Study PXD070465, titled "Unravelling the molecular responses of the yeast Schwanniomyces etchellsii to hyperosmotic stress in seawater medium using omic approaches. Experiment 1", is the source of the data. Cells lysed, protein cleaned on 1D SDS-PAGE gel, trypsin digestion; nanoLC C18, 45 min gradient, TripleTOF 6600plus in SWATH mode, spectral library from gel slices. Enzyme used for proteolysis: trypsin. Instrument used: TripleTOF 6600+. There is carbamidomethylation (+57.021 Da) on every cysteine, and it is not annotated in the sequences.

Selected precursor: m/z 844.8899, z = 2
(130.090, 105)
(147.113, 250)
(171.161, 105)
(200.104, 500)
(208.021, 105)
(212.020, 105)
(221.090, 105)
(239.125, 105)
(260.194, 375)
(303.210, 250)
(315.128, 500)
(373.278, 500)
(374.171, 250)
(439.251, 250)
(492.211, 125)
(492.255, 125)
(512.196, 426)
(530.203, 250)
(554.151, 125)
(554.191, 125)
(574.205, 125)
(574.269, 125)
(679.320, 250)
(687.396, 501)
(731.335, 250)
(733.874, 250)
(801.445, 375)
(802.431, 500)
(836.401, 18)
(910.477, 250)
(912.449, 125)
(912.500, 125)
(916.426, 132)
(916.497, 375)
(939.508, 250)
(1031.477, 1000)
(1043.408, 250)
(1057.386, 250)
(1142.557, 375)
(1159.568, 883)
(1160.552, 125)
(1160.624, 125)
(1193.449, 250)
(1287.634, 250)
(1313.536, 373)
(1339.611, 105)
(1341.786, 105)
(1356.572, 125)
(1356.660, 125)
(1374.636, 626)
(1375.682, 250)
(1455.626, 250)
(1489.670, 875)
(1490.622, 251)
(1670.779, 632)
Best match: AQDSQQDDNANELLK, almost certain
Modifications: none
Formula: C67H109N21O30
Intensity explained: 39%
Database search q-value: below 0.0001
Observed mass: 1687.765 Da
Peak identities:
* 1159.568 = y10
* 1489.670 = y13
* 1374.636 = y12
* 687.396 = y6
* 200.104 = b2
* 315.128 = b3
* 373.278 = y3
* 260.194 = y2
* 801.445 = y7
* 147.113 = y1
* 679.320 = y12-NH3++
* 1287.634 = y11
* 1356.660 = y12-H2O